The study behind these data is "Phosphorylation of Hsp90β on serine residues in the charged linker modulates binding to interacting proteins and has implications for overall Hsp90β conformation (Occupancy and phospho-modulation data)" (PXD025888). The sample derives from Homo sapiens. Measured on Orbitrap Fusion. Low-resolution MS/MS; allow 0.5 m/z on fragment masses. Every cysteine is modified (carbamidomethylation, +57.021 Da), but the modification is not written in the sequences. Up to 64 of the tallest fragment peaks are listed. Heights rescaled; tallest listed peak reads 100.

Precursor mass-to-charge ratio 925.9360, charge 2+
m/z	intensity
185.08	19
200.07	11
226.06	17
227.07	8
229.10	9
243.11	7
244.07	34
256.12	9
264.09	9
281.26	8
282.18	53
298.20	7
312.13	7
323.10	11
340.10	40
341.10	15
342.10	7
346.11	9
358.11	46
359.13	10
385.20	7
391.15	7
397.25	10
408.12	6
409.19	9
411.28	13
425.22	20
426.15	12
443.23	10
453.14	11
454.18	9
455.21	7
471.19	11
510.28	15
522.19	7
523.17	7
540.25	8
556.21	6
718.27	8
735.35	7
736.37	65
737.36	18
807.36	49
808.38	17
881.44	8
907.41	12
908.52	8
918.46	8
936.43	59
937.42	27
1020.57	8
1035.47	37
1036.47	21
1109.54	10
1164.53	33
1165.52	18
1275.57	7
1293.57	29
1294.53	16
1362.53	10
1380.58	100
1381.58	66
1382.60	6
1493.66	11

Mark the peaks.
y12 1380.58 | y12 M+1 1381.58 | y6 736.37 | y8 936.43 | y2 282.18 | y7 807.36 | b3 358.11 | b3-H2O 340.10 | y9 1035.47 | b2 244.07 | y10 1164.53 | y11 1293.57 | y8 M+1 937.42 | y9 M+1 1036.47 | y1 185.08 | y10 M+1 1165.52 | y6 M+1 737.36 | b2-H2O 226.06 | y7 M+1 808.38 | y11 M+1 1294.53 | y4 510.28 | y3 411.28 | b4 471.19 | y13 1493.66 | b4-H2O 453.14 | a4 443.23 | b3 M+1 359.13 | y12-H2O 1362.53 | y2-H2O 264.09 | b5-H2O 540.25 | y6-H2O 718.27 | y8-H2O 918.46 | y11-H2O 1275.57

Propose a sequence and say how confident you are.
ENNISEEVEAPEVEPR(+10) 0.99

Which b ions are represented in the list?
b2, b3 and b4.